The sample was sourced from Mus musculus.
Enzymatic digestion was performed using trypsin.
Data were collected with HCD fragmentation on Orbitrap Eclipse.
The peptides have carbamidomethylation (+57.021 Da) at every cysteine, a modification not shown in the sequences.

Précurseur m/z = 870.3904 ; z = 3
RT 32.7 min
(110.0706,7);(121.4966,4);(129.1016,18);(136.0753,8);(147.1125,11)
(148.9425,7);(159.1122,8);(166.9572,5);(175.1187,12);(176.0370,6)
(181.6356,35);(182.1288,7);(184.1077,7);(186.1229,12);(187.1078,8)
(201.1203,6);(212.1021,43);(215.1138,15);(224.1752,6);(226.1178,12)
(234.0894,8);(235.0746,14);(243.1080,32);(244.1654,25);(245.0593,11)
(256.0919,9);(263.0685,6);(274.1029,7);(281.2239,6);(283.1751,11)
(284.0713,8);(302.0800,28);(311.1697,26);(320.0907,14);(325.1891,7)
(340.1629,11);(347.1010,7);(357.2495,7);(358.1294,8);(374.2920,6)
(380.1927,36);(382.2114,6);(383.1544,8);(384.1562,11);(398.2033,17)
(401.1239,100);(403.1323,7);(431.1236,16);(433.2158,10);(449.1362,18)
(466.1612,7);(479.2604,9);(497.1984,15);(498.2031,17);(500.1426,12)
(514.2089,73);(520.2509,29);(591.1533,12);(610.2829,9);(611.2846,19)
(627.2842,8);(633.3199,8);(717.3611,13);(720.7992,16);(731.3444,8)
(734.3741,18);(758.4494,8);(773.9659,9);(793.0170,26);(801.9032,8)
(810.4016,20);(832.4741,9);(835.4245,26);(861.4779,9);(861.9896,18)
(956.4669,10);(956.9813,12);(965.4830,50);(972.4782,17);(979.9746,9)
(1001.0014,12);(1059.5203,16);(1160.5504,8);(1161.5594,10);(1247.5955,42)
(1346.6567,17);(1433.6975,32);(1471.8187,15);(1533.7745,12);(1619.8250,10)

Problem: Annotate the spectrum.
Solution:
175.1187 y1 +R
433.2158 y5
520.2509 y6 +S
633.3199 y7 +I
734.3741 y8 +T
835.4245 y9 +T
972.4782 y10 +H
1059.5203 y11 +S
1160.5504 y12 +T
1247.5955 y13 +S
1346.6567 y14 +V
1433.6975 y15 +S
717.3611 y15++
810.4016 y17++ +SV
965.4830 y20++ +PNV
1001.0014 y21++ +A
176.0370 b1 +[Formyl]-M[Oxidation]
263.0685 b2 +S
320.0907 b3 +G
449.1362 b4 +E
801.9032 y17-NH3++
956.4669 y20-H2O++
956.9813 y20-NH3++
245.0593 b2-H2O
256.0919 b3-CH4SO
302.0800 b3-H2O
431.1236 b4-H2O
591.1533 b5-H2O
235.0746 a2
274.1029 int. SGE
311.1697 int. PNV
340.1629 int. HTT
347.1010 int. GEC
398.2033 int. PNVS
110.0706 immonium H
1161.5594 y12 M+1

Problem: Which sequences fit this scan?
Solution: [Formyl]-M[Oxidation]SGECAPNVSVSVSTSHTTISGGGSR
ID confidence: strong, 85%
Lower-ranked matches: M[Oxidation]S[Formyl]GECAPNVSVSVSTSHTTISGGGSR - very weak, 5%
Localization is not certain.

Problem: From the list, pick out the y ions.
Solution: y1, y5, y6, y7, y8, y9, y10, y11, y12, y13, y14, y15, y17, y20 and y21.

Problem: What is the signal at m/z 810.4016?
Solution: m/z 810.4016, ion y17++, the last 17 residues (SVSVSTSHTTISGGGSR), charge 2+.

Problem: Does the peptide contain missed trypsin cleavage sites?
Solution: None were missed.

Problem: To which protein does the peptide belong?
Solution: Keratin, type II cytoskeletal 1 (KRT1, P04264, Homo sapiens), residues 493 to 518.